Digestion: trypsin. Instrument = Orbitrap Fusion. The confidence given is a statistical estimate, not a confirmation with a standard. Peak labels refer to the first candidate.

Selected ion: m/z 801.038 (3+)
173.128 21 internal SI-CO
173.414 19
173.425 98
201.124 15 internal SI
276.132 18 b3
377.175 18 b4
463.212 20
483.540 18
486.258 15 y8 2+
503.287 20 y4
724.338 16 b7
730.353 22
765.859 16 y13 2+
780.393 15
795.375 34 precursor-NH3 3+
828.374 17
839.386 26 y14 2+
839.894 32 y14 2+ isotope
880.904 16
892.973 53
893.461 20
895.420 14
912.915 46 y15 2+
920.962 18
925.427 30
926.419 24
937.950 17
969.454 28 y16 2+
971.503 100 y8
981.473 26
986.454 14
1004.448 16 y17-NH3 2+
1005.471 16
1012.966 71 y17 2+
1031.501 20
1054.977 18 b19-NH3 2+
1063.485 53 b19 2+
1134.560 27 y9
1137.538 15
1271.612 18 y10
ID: AGFTSIM[Oxidation]FDGSHYPIEENIEK - very strong, 99%
Mods: oxidation on M7
Chemical formula: C107H157N25O36S
Bond coverage: 11 of 20
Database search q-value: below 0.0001
Protein match: Class II fructose-1,6-bisphosphate aldolase (fba, A0ABV1D1U6)
Taxon: Enterocloster hominis
Measured neutral mass: 2400.092 Da